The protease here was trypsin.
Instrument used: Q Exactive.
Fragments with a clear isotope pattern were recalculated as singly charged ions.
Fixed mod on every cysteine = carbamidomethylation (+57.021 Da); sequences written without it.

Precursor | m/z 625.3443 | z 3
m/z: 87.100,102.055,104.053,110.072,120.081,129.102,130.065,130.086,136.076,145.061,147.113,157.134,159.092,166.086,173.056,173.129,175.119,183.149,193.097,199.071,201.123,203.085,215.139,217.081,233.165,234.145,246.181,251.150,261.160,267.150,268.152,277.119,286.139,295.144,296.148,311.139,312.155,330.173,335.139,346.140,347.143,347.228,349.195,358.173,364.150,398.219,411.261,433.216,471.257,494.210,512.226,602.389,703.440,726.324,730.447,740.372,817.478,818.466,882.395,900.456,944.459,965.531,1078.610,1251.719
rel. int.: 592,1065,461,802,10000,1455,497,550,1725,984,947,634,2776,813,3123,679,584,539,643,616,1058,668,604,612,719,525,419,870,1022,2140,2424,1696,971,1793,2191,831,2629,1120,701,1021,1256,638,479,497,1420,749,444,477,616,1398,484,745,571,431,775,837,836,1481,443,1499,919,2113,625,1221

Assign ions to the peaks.
imm E (102.055), imm H (110.072), imm F (120.081), y1-H2O+ (129.102), y1-NH3+ (130.086), y1+ (147.113), y2+ (234.145), b2+ (251.150), y3+ (347.228), b3+ (398.219), y6+ (602.389), y8+ (730.447), b6+ (740.372), y9+ (817.478), b8+ (944.459)

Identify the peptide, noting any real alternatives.
LHFVENFGLSGAAAIISK
Estimated confidence: very high

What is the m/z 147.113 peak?
For m/z 147.113, the assignment is y1+: the last residue (K), charge 1+.

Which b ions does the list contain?
b2, b3, b6 and b8.

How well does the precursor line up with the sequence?
Using the theoretical m/z of 625.3439, one obtains an error of +0.7 ppm.